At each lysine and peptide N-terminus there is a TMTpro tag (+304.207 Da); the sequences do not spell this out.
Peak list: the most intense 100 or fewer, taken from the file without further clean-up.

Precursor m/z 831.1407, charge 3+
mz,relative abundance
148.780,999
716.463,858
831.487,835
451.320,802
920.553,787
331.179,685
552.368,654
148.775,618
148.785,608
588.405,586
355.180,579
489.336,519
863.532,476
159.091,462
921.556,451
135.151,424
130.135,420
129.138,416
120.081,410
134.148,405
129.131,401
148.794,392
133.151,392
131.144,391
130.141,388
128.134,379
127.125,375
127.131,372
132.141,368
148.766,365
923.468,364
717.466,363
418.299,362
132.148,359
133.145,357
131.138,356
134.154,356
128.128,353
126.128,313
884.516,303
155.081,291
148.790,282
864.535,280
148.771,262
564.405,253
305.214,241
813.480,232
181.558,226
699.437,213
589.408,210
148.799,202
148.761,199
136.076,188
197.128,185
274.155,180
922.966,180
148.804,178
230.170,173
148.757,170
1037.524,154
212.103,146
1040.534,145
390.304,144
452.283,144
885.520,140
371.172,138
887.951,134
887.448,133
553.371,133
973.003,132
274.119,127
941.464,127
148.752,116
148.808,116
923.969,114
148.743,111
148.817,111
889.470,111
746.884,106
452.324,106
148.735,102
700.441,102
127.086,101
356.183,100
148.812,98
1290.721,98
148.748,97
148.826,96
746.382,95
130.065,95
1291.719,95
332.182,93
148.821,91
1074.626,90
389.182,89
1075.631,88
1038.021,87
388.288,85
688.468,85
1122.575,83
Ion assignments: 120.081 (immonium F), 126.128 (tag reporter), 127.125 (tag reporter), 127.131 (tag reporter), 128.128 (tag reporter), 128.134 (tag reporter), 129.131 (tag reporter), 129.138 (tag reporter), 130.135 (tag reporter), 130.141 (tag reporter), 131.138 (tag reporter), 131.144 (tag reporter), 132.141 (tag reporter), 132.148 (tag reporter), 133.145 (tag reporter), 133.151 (tag reporter), 134.148 (tag reporter), 134.154 (tag reporter), 135.151 (tag reporter), 159.091 (immonium W), 212.103 (internal-GPG), 305.214 (tag ion), 389.182 (internal-PGFS), 390.304 (a1), 418.299 (b1), 451.320 (y1), 452.324 (y1 isotope), 489.336 (b2), 552.368 (y2), 553.371 (y2 isotope), 588.405 (b3), 589.408 (b3 isotope), 688.468 (a4), 699.437 (y3), 700.441 (y3 isotope), 716.463 (b4), 717.466 (b4 isotope), 813.480 (y4), 863.532 (b5), 864.535 (b5 isotope), 884.516 (y5), 885.520 (y5 isotope), 920.553 (b6), 921.556 (b6 isotope), 1074.626 (b8), 1075.631 (b8 isotope), 1290.721 (b10-H2O), 1291.719 (b10-H2O isotope)
Leading candidate: IAVQFGPGFSWIANFTK
Assignment confidence: almost certain, 99%
Alternatives: nothing close
Modifications: only the fixed ones
Formula: C108[13C]14H181N23[15N]4O28
Calculated monoisotopic mass: 2490.3920 Da
Intensity explained: 58%
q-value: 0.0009
Species: Homo sapiens
Residues whose order the peaks leave open: P7-G8, F9-I12

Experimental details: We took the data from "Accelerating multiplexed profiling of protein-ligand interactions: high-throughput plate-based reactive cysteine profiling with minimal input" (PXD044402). The sample comes from Homo sapiens. Sample conditions: strain: HEK293T; material: cell lysate; extract: DBIA-labelled cysteine peptides, streptavidin enrichment. Enzymatic digestion was performed using trypsin. Data were collected with HCD fragmentation on Orbitrap Eclipse.